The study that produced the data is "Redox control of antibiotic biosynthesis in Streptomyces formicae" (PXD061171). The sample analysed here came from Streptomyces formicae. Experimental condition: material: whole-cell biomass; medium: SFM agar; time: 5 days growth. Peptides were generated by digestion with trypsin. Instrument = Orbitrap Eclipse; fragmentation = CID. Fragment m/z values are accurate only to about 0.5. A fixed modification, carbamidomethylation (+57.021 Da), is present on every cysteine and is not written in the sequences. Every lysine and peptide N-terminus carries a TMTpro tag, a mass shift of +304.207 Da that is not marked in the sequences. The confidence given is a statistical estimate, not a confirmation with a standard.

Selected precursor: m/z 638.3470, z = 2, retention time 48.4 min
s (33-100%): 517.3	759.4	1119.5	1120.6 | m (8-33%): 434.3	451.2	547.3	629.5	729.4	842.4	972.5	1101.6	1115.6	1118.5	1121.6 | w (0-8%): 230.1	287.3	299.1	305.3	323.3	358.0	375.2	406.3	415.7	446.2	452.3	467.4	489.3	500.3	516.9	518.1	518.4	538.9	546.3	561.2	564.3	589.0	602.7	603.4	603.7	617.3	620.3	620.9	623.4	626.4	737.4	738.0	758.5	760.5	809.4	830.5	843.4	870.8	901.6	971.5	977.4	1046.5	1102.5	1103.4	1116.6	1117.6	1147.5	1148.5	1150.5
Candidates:
1. ELPDAAAER: 99%
Modified residues: only the fixed ones
Monoisotopic mass: 1274.6791 Da
Precursor mass error: +0.3 ppm
Backbone bonds with an ion: 7 of 8
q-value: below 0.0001
Protein match: 2-oxoadipate dioxygenase/decarboxylase (KY5_7873c, A0A291QME2)
Precursor neutral mass: 1274.679 Da
Ions assigned: 375.2 = y3 | 446.2 = y4 | 517.3 = y5 | 729.4 = y7 | 842.4 = y8 | 434.3 = b1 | 547.3 = b2 | 759.4 = b4 | 830.5 = b5 | 901.6 = b6 | 972.5 = b7 | 1101.6 = b8 | 287.3 = y2-NH3 | 500.3 = y5-NH3 | 626.4 = b3-H2O | 406.3 = a1 | 629.5 = precursor-H2O^2+ | 760.5 = b4 M+1 | 843.4 = y8 M+1 | 1102.5 = b8 M+1